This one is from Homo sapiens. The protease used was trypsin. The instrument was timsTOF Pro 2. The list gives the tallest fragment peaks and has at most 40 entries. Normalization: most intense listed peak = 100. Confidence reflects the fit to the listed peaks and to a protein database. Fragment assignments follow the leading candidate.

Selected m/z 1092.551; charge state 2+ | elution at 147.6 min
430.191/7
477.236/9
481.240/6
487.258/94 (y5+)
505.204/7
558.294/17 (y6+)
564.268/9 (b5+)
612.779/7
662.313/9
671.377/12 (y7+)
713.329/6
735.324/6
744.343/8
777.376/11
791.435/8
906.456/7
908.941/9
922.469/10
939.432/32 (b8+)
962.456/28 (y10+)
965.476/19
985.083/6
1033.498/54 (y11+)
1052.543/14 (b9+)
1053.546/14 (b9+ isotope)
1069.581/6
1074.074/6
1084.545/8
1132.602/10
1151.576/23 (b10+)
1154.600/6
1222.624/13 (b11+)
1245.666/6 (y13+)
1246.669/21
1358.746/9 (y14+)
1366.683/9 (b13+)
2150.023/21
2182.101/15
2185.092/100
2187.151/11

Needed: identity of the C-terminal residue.
That is arginine (R).

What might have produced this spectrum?
YADTLFDILVAGSM(ox)LAPGGTR
Match confidence: 99%
Could also be: none

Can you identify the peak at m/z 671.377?
m/z 671.377 is due to y7+, that is, the last 7 residues (LAPGGTR), charge 1+.

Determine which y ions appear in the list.
y5, y6, y7, y10, y11, y13 and y14.